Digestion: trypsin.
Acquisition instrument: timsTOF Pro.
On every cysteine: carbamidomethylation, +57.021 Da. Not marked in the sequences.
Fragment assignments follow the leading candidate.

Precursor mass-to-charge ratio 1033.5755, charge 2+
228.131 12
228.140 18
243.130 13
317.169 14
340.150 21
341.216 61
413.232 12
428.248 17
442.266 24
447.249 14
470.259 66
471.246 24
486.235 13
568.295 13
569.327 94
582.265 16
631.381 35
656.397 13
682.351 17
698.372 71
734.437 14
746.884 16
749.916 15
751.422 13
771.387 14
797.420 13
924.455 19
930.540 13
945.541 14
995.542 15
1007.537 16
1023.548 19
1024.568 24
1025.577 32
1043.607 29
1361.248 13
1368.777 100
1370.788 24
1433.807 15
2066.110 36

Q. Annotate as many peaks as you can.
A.
447.249 y4
631.381 y6 +IA
930.540 y9 +ADL
1043.607 y10 +L
1368.777 y13 +PEV
228.131 b2 +NL
341.216 b3 +L
470.259 b4 +E
569.327 b5 +V
698.372 b6 +E
924.455 b8 +PE
1023.548 b9 +V
442.266 a4
995.542 a9
1024.568 parent-H2O++
471.246 internal LEVE

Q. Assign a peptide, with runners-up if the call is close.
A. NLLEVEPEVLADLIAATQK (99%)

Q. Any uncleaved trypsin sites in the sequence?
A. The peptide contains none.

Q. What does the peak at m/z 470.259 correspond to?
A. Identity of m/z 470.259: b4 - the first 4 residues (NLLE), charge 1+.

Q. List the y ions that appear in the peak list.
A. y4, y6, y9, y10 and y13.

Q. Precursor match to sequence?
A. The m/z calculates to 1033.5726, so the error is +2.8 ppm.